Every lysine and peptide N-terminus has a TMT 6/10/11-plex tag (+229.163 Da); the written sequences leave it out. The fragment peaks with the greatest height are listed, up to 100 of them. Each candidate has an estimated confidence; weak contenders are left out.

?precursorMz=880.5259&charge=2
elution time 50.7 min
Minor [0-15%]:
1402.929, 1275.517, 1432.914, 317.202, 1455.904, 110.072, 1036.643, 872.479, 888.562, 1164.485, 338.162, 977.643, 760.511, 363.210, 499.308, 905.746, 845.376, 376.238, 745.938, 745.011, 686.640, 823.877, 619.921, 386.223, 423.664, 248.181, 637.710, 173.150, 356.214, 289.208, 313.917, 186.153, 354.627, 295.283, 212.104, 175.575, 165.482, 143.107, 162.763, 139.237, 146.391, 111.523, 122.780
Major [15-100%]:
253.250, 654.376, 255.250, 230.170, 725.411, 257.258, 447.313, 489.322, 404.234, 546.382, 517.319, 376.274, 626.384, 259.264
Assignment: SSLHAFQTIVAK, 99%
Molecular formula: C75[13C]8H136N18[15N]2O21
Intensity explained: 50%
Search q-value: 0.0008
Protein's organism: Pisum sativum
Precursor neutral mass: 1759.037 Da
Stretches of unproven order: T8-I9
Fragment assignments: 110.07 = immonium H, 230.17 = tag ion, 289.21 = a1, 317.20 = b1, 376.24 = a2, 376.27 = y1, 386.22 = b2-H2O, 404.23 = b2, 447.31 = y2, 489.32 = a3, 499.31 = b3-H2O, 517.32 = b3, 546.38 = y3, 626.38 = a4, 654.38 = b4, 725.41 = b5, 760.51 = y5, 872.48 = b6, 888.56 = y6

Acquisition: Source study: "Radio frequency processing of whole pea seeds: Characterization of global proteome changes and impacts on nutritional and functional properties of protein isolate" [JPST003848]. Species of origin: Lathyrus oleraceus subsp. oleraceus. Conditions of this sample: material: seed protein isolate. Protein cleavage by trypsin. Instrument | Q Exactive.